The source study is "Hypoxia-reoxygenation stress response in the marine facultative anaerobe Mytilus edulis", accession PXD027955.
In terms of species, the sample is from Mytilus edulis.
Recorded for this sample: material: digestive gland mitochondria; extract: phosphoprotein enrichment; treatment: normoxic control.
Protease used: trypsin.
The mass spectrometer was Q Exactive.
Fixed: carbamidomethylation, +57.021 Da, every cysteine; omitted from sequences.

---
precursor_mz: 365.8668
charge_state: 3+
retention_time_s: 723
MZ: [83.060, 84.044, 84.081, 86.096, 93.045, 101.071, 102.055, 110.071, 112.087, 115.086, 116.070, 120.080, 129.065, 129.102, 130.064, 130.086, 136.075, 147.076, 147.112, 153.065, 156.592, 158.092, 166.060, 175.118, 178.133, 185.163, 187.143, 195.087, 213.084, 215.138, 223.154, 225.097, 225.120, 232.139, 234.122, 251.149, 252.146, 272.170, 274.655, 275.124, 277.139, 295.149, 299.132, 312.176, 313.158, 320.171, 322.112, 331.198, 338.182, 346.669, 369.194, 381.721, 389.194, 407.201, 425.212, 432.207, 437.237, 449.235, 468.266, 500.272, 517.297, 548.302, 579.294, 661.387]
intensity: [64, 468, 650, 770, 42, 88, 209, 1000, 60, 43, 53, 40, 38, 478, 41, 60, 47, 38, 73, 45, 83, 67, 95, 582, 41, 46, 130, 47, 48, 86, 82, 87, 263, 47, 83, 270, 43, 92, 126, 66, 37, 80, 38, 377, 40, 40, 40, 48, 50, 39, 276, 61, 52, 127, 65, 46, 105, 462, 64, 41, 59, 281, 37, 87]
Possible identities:
#1 KLEEQVGHR | 95%
Mods: none | Matched intensity: 52% | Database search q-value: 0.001 | Protein: protein kinase C (MEDL_68770, A0A8S3VQ86) | Protein positions: 795-803 | Species: Mytilus edulis | Measured neutral mass: 1094.579 Da | Order not shown by the fragments: K1-E4
Assignments: 110.071 is immonium H; 86.096 is immonium L/I; 84.081 is immonium K-NH3; 175.118 is y1+; 84.044 is immonium E-H2O; 312.176 is y2+; 369.194 is y3+; 102.055 is immonium E; 101.071 is immonium Q; 156.592 is y2++; 295.149 is y2-NH3+; 158.092 is y1-NH3+; 468.266 is y4+; 112.087 is immonium R-NH3; 500.272 is b4+; 579.294 is y5-NH3+
Further peaks fit a co-eluting peptide: LHSSM[Oxidation]ETLVHHR [z=4] - 251.149 is b2+; 338.182 is b3+; 425.212 is b4+; 449.235 is y3+; 548.302 is y4+; 661.387 is y5+